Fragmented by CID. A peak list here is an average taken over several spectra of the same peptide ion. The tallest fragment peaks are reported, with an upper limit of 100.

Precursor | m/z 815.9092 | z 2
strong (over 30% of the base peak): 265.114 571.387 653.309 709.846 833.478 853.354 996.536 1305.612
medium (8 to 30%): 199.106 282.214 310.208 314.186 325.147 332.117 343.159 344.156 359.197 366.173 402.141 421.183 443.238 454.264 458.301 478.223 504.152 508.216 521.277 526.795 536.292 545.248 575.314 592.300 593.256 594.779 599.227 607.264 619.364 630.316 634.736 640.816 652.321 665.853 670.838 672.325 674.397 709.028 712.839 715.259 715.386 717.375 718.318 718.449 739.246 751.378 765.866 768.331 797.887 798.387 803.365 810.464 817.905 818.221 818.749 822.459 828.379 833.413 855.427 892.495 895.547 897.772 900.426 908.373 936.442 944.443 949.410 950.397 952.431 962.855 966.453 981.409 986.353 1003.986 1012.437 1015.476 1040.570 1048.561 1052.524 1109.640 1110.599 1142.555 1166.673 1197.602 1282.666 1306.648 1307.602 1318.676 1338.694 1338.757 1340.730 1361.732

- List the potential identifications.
    EYGDGLYDFLALVR (high)

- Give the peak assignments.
  a2 = 265.114, b3-H2O = 332.117, internal-GDGL = 343.159, y4 = 458.301, y5 = 571.387, y10-NH3^2+ = 575.314, y6 = 718.449, y13^2+ = 751.378, y7 = 833.478, y8 = 996.536, y9 = 1109.640, y12 = 1338.694